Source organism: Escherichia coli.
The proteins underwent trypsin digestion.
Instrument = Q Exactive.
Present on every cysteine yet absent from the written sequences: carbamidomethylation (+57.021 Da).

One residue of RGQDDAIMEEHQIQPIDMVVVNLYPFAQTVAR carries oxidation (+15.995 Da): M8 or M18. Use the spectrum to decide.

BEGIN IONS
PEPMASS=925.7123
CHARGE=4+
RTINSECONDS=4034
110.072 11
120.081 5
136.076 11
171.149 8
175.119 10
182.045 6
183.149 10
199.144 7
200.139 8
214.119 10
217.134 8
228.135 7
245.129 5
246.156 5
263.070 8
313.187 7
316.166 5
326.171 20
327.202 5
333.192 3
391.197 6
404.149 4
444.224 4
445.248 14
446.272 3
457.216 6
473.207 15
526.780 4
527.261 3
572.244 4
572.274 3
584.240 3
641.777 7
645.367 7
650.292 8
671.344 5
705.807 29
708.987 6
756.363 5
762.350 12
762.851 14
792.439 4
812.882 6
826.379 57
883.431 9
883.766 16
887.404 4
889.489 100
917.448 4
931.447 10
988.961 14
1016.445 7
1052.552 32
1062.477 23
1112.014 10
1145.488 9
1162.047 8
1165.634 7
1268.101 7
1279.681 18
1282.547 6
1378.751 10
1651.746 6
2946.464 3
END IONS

b12++ at 705.807, b14++ at 826.379 and b17++ at 988.961 can be explained by M18 but not by M8. Answer: M18 (RGQDDAIMEEHQIQPIDM(ox)VVVNLYPFAQTVAR).

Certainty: near certain, 99%
Annotation:
y1	175.12
y2	246.16
y4	446.27
y6	645.37
y7	792.44
y8	889.49
y8++	445.25
y9	1052.55
y9++	526.78
y10	1165.63
y11	1279.68
y12	1378.75
b4	457.22
b5	572.24
b7	756.36
b8	887.40
b9	1016.45
b10	1145.49
b11	1282.55
b11++	641.78
b12++	705.81
b13++	762.35
b14	1651.75
b14++	826.38
b16++	931.45
b17++	988.96
b18++	1062.48
b19++	1112.01
b22++	1268.10
b23+++	883.43
internal VV-CO	171.15
internal VV	199.14
internal NL-CO	200.14
internal VN	214.12
internal PF-CO	217.13
internal NL	228.14
internal PF	245.13
internal DM(ox)	263.07
internal VVN	313.19
internal PFA	316.17
internal PID	326.17
internal VNL	327.20
internal NLY	391.20
internal PFAQ	444.22
internal PIDM(ox)	473.21
internal PIDM(ox)V	572.27
internal PIDM(ox)VV	671.34
immonium H	110.07
immonium F	120.08
immonium Y	136.08
b13++ isotope	762.85
b23+++ isotope	883.77